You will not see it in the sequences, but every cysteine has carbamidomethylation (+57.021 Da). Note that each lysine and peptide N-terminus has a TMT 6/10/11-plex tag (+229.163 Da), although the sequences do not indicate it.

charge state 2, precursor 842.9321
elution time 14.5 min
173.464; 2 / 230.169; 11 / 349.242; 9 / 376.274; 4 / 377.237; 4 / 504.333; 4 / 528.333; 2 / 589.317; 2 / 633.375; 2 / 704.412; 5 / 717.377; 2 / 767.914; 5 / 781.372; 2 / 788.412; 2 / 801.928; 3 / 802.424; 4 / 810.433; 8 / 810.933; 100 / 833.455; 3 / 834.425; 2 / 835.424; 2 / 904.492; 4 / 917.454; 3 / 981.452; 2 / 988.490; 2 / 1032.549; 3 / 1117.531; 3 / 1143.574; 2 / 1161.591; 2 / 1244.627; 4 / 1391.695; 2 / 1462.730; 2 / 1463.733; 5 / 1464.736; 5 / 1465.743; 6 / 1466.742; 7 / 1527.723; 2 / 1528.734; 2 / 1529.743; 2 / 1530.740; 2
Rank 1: FM[+15.9949]EQAEAEQK (99%)
PTMs: oxidation on M2
Monoisotopic mass: 1683.8544 Da
Explained intensity: 74%
Measured neutral mass: 1683.850 Da
Order not shown by the fragments: none
Peak labels:
173.464; 2 <?> / 230.169; 11 <whole tag> / 349.242; 9 <a1> / 376.274; 4 <y1> / 377.237; 4 <b1> / 504.333; 4 <y2> / 528.333; 2 <?> / 589.317; 2 <b3-CH4SO> / 633.375; 2 <y3> / 704.412; 5 <y4> / 717.377; 2 <b4-CH4SO> / 767.914; 5 <?> / 781.372; 2 <b4> / 788.412; 2 <b5-CH4SO> / 801.928; 3 <?> / 802.424; 4 <?> / 810.433; 8 <?> / 810.933; 100 <precursor-CH4SO++> / 833.455; 3 <y5> / 834.425; 2 <precursor-NH3++> / 835.424; 2 <?> / 904.492; 4 <y6> / 917.454; 3 <b6-CH4SO> / 981.452; 2 <b6> / 988.490; 2 <b7-CH4SO> / 1032.549; 3 <y7> / 1117.531; 3 <b8-CH4SO> / 1143.574; 2 <y8-H2O> / 1161.591; 2 <y8> / 1244.627; 4 <y9-CH4SO> / 1391.695; 2 <?> / 1462.730; 2 <?> / 1463.733; 5 <?> / 1464.736; 5 <?> / 1465.743; 6 <?> / 1466.742; 7 <?> / 1527.723; 2 <?> / 1528.734; 2 <?> / 1529.743; 2 <?> / 1530.740; 2 <?>

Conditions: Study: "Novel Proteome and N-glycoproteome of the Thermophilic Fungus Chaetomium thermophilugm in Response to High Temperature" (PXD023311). Sampled organism(s): Thermochaetoides thermophila. Sample details: strain: CGMCC 3.17990; material: mycelium; medium: CCM medium; time: 3 days growth; temperature: 30, 50 and 55 °C mixed in one TMT set; fraction: 5. Digest: trypsin. Spectra were recorded on Q Exactive Plus using HCD fragmentation.